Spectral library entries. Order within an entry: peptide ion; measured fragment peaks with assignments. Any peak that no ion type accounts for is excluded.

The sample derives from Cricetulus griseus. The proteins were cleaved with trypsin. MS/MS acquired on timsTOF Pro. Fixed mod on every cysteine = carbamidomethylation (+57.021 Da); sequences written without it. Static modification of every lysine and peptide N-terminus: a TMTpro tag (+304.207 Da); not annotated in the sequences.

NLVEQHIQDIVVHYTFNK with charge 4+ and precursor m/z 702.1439
110.073/999 [imm H] | 136.077/138 [imm Y] | 305.216/76 [tag ion] | 357.177/58 [int VEQ] | 395.165/68 [int EQH]
419.259/62 [b1] | 451.322/44 [y1] | 504.351/25 [a2] | 532.339/155 [b2] | 565.359/54 [y2]
569.826/32 [b7^2+] | 631.409/68 [b3] | 633.863/26 [b8^2+] | 695.398/27 [y3-NH3] | 712.428/91 [y3]
760.452/174 [b4] | 813.480/141 [y4] | 888.515/279 [b5] | 976.541/51 [y5] | 997.580/65 [a6]
1025.570/188 [b6] | 1095.583/55 [y6-H2O] | 1364.726/48 [b9-NH3] | 1381.734/575 [b9] | 1494.830/303 [b10]
1593.880/57 [b11]
Posterior probability: 99%

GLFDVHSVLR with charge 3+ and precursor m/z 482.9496
110.072/999 [imm H] | 120.082/882 [imm F] | 352.160/16 [int DVH] | 362.229/119 [b1] | 447.325/90 [a2]
456.294/18 [y4-H2O] | 474.303/308 [y4] | 475.318/77 [b2] | 593.345/48 [y5-H2O] | 611.366/118 [y5]
622.392/53 [b3] | 710.424/106 [y6] | 737.415/318 [b4] | 825.453/114 [y7] | 972.537/77 [y8]
Posterior probability: 95%

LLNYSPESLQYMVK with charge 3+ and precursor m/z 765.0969
136.076/999 [imm Y] | 296.125/103 [int SPE-H2O] | 305.216/43 [tag ion] | 314.136/80 [int SPE] | 390.301/35 [a1]
401.168/29 [int SPES] | 418.298/155 [b1] | 423.169/27 [int QYM] | 451.322/426 [y1] | 531.382/137 [b2]
550.386/356 [y2] | 617.428/23 [a3] | 645.422/465 [b3] | 681.426/428 [y3] | 780.493/178 [a4]
791.455/37 [b4-NH3] | 808.487/325 [b4] | 844.493/295 [y4] | 867.528/102 [a5] | 877.507/104 [b5-H2O]
895.516/995 [b5] | 955.521/100 [y5-NH3] | 972.550/83 [y5] | 1103.603/24 [b7-H2O] | 1121.609/47 [b7]
1190.639/90 [b8-H2O] | 1431.761/27 [b10-H2O]
Posterior probability: 99%

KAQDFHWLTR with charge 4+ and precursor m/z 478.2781
110.072/999 [imm H] | 120.079/483 [imm F] | 158.095/115 [y1-NH3] | 159.093/546 [imm W] | 175.120/130 [y1]
276.169/19 [y2] | 287.157/176 [y6^3+] | 400.163/35 [int DFH] | 471.214/14 [int FHW] | 557.324/29 [y4-H2O]
558.298/15 [y4-NH3] | 575.331/180 [y4] | 709.517/15 [a1] | 712.388/53 [y5] | 737.517/40 [b1]
859.456/30 [y6] | 1173.588/14 [y9]
Posterior probability: 99%